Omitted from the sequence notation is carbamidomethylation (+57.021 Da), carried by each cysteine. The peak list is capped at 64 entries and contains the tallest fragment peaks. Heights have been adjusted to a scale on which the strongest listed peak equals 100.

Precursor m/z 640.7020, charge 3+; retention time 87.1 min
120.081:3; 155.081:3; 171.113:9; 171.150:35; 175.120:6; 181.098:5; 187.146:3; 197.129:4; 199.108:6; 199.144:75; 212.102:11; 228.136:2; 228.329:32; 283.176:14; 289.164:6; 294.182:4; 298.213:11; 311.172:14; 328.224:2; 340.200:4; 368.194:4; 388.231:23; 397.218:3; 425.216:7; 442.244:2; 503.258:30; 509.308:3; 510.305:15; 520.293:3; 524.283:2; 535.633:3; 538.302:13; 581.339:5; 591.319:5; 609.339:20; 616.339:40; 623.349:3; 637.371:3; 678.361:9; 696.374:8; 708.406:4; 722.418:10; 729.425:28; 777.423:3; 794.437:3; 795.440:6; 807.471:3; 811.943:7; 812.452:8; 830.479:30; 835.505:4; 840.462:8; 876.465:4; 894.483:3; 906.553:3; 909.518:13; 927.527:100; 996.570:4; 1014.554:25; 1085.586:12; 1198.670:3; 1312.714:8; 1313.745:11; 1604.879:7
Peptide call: VVVPGGVGGLASPTLLDVNR
Confidence: firm, 99%
Modifications: none
Molecular formula: C85H146N24O26
Calculated mass: 1919.0840 Da
Precursor mass error: +0.1 ppm
Protein's organism: Kingella kingae
Observed mass: 1919.084 Da
Matched peaks:
y8 927.527
b2 199.144
y5 616.339
a2 171.150
y4 503.258
y7 830.479
y6 729.425
y9 1014.554
y3 388.231
int(VPGG) 311.172
y8-H2O 909.518
y10 1085.586
int(PGG) 212.102
b3 298.213
b9 722.418
int(GL) 171.113
y7-H2O 812.452
y13 1312.714
int(PGGVGG) 425.216
y17-H2O 1604.879
y17²⁺ 811.943
int(PT) 199.108
y2 289.164
y1 175.120
int(PT-H2O) 181.098
int(PGGVG) 368.194
int(VP) 197.129
b10 835.505
b11 906.553
int(PG) 155.081
y11 1198.670
b6 509.308
int(GGL) 228.136
int(TLL) 328.224

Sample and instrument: Organism: Kingella kingae PYKK081. Pili sheared from plate-grown bacteria, ultracentrifuged and ammonium sulfate precipitated; PreOmics iST in-solution LysC/trypsin digestion; nano UPLC on Orbitrap Exploris 480, data-dependent acquisition; MaxQuant search. Experimental condition: strain: KK03; genotype: wild type; material: purified type IV pili; medium: chocolate agar. The protease used was trypsin. Source instrument: Orbitrap Exploris 480.